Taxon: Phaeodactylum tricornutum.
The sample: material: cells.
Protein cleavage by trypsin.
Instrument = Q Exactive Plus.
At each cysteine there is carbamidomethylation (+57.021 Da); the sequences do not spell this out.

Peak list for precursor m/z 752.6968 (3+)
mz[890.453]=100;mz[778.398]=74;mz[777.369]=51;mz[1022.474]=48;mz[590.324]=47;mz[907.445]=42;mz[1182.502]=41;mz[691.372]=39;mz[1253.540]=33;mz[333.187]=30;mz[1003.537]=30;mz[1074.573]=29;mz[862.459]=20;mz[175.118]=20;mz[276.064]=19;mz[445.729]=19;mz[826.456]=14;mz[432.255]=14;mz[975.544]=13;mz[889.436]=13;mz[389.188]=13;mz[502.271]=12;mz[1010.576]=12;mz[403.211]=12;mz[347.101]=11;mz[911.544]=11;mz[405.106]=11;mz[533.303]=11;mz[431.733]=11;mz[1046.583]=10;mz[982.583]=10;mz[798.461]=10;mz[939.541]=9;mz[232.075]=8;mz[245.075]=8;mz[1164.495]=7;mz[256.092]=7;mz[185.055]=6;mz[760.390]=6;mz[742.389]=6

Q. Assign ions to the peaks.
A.
- y1 +R, 175.12
- y3 +GT, 333.19
- y4 +V, 432.26
- y5 +T, 533.30
- y6 +G, 590.32
- y7 +T, 691.37
- y8 +S, 778.40
- y9 +E, 907.45
- y10 +D, 1022.47
- y11 +C, 1182.50
- y12 +A, 1253.54
- b3 +M(+15.99)VR, 403.21
- b7, 777.37
- b7^2, 389.19
- b8 +L, 890.45
- b8^2, 445.73
- b9 +L, 1003.54
- b9^2, 502.27
- b10 +A, 1074.57
- y8-H2O, 760.39
- y9-H2O, 889.44
- y11-H2O, 1164.50
- b8-CH4SO, 826.46
- b9-CH4SO, 939.54
- b10-CH4SO, 1010.58
- a8, 862.46
- a9, 975.54
- a10, 1046.58
- internal-AC, 232.08
- internal-DE, 245.08
- internal-CD, 276.06
- internal-ACD, 347.10
- internal-CDE, 405.11

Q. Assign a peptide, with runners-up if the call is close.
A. M(+15.99)VRPGYGLLACDESTGTVGTR
Match probability: 99%
Runners-up: none